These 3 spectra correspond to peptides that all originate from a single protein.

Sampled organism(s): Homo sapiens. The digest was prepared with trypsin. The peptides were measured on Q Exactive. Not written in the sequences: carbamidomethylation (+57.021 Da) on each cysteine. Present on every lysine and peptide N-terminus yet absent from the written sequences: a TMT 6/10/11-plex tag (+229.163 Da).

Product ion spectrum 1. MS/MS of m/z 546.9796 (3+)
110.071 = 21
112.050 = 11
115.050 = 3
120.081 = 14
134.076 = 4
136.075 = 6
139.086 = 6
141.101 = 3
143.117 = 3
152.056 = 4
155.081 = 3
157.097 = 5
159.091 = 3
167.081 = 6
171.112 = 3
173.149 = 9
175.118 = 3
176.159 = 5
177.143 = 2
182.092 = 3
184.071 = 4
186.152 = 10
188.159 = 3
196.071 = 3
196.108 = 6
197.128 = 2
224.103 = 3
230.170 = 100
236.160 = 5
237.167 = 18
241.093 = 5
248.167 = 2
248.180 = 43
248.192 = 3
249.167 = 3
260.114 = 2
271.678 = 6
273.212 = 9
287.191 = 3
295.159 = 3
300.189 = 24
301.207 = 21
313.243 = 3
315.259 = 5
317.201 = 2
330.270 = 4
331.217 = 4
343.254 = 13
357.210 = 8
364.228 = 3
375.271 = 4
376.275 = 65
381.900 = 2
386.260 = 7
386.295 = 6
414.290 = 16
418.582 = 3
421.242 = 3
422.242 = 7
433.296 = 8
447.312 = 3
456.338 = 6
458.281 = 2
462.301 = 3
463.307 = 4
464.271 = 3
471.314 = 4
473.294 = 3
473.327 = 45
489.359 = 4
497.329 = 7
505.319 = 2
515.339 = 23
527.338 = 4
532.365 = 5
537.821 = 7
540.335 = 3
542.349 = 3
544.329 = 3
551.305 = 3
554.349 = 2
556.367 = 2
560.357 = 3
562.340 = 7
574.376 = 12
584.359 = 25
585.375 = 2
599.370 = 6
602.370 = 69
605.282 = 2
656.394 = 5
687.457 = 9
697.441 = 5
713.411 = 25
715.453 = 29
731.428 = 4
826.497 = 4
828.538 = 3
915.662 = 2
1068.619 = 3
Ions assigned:
376.275,y1 +K
473.327,y2 +P
237.167,y2++
301.207,b1 +A
414.290,b2 +I
515.339,b3 +T
602.370,b4 +S
715.453,b5 +L
828.538,b6 +L
542.349,y3-H3PO4
271.678,y3-H3PO4++
599.370,y4-H3PO4
300.189,y4-H3PO4++
656.394,y5-H3PO4
713.411,y6-H3PO4
357.210,y6-H3PO4++
826.497,y7-H3PO4
497.329,b3-H2O
584.359,b4-H2O
697.441,b5-H2O
1068.619,b10-H3PO4
273.212,a1
386.295,a2
574.376,a4
687.457,a5
115.050,GG internal
143.117,LG-CO internal
171.112,LG internal
230.170,tag ion
Suggested sequence: AITSLLGGGS[Phospho]PK
Certainty: 99%

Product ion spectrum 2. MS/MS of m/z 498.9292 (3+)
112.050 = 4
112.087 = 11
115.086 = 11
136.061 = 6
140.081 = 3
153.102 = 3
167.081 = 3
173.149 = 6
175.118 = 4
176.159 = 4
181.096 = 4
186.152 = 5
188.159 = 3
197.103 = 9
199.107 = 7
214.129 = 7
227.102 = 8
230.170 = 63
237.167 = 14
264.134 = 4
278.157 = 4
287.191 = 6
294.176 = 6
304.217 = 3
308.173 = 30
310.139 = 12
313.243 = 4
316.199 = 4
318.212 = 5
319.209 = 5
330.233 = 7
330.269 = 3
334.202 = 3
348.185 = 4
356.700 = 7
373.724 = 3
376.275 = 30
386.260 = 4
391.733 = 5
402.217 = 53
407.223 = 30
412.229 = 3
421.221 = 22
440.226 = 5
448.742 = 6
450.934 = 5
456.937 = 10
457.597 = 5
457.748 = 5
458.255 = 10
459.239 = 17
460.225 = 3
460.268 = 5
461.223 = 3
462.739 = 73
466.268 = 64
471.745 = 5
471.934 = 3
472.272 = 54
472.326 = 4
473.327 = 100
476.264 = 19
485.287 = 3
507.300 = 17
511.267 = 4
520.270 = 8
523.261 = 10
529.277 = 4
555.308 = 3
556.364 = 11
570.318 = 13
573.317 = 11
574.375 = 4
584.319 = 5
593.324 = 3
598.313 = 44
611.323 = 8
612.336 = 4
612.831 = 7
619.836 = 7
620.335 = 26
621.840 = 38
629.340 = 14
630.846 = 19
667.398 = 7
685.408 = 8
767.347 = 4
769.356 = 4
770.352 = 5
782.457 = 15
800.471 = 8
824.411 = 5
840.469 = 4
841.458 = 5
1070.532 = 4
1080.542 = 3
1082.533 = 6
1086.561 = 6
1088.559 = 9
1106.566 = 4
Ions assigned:
376.275,y1 +K
473.327,y2 +P
237.167,y2++
287.191,b1 +G
402.217,b2 +D
459.239,b3 +G
308.173,b4++ +R
356.700,b5++ +P
421.221,b6++ +E
556.364,y3-H3PO4
685.408,y4-H3PO4
782.457,y5-H3PO4
391.733,y5-H3PO4++
598.313,b4-NH3
348.185,b5-NH3++
824.411,b6-NH3
462.739,b7-H3PO4++
511.267,b8-H3PO4++
466.268,prec-H3PO4+++
199.107,PE-CO internal
214.129,GR internal
227.102,PE internal
440.226,GRPE internal
112.087,R-NH3 immonium
230.170,tag ion
Suggested sequence: GDGRPET[Phospho]PK
Certainty: 99%

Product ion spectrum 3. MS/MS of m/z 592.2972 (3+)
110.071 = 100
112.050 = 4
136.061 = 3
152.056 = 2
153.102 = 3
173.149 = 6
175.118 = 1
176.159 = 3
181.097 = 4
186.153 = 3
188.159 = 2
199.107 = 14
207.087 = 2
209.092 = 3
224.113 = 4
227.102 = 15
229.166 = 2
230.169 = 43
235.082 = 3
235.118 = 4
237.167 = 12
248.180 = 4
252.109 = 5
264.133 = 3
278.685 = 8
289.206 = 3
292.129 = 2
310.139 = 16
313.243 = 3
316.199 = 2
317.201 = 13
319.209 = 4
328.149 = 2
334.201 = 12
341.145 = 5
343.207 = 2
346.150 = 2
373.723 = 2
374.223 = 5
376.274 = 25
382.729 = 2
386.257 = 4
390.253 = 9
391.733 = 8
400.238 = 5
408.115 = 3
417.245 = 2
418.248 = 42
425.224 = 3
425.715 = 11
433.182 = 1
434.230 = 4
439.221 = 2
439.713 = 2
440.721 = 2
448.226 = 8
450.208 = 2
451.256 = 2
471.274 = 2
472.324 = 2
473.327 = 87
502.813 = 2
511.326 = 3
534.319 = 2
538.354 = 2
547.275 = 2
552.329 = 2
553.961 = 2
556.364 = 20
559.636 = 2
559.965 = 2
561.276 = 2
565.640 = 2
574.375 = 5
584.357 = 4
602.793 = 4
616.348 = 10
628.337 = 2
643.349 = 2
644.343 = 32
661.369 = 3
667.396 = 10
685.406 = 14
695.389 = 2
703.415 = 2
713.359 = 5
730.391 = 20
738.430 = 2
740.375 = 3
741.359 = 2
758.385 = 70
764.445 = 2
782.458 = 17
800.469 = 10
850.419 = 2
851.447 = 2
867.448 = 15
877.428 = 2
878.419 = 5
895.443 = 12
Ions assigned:
376.274,y1 +K
473.327,y2 +P
237.167,y2++
440.721,y5++ +PET[Phospho]
317.201,b1 +S
418.248,b2 +T
644.343,b4 +PE
758.385,b5 +N
895.443,b6 +H
448.226,b6++
561.276,b8++ +PE
556.364,y3-H3PO4
278.685,y3-H3PO4++
685.406,y4-H3PO4
343.207,y4-H3PO4++
782.458,y5-H3PO4
391.733,y5-H3PO4++
400.238,b2-H2O
740.375,b5-H2O
741.359,b5-NH3
877.428,b6-H2O
878.419,b6-NH3
439.221,b6-H2O++
439.713,b6-NH3++
602.793,b9-H3PO4++
289.206,a1
390.253,a2
616.348,a4
730.391,a5
867.448,a6
559.636,prec-H3PO4+++
181.097,TP-H2O internal
199.107,TP internal
209.092,PE-H2O internal
224.113,NH-CO internal
227.102,PE internal
235.118,HP internal
252.109,NH internal
310.139,TPE-H2O internal
328.149,TPE internal
341.145,PEN internal
408.115,PET[Phospho] internal
110.071,H immonium
230.169,tag ion
Suggested sequence: STPENHPET[Phospho]PK
Certainty: 99%

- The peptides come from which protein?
  Nipped-B-like protein (NIPBL, Q6KC79).